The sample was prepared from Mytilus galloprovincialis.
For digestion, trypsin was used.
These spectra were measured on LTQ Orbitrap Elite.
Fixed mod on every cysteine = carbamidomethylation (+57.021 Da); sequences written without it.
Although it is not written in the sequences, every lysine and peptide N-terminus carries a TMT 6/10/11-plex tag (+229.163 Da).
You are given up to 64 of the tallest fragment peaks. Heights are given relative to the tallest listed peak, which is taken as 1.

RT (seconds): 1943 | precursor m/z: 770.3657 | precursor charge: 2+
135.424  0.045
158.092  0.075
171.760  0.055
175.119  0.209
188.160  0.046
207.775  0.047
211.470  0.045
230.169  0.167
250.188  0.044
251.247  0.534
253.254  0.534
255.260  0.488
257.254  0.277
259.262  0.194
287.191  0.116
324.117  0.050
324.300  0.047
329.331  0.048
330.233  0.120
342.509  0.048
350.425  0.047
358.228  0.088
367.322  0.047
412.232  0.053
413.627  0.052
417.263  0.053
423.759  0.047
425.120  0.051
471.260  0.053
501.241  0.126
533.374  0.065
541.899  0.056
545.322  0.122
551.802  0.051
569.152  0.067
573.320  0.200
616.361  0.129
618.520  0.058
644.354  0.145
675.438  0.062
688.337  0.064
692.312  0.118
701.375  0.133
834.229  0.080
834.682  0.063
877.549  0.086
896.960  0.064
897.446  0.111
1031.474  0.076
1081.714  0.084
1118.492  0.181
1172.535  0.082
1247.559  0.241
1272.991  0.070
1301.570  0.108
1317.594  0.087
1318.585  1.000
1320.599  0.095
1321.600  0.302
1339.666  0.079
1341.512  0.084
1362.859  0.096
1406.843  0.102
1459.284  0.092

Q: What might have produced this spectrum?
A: GASQAGM[Oxidation]NMGNTR
Probability: 90%
Alternatives: GASQAGMNM[Oxidation]GNTR - 10%

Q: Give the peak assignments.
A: 158.09 (y1-NH3), 175.12 (y1), 230.17 (tag ion), 287.19 (b1), 330.23 (a2), 358.23 (b2), 417.26 (a3), 545.32 (a4), 573.32 (b4), 616.36 (a5), 644.35 (b5), 692.31 (y6), 701.38 (b6), 1118.49 (y11-CH4SO)

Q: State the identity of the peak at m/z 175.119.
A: Ion: y1. m/z: 175.119. Corresponds to the last residue (R), charge 1+.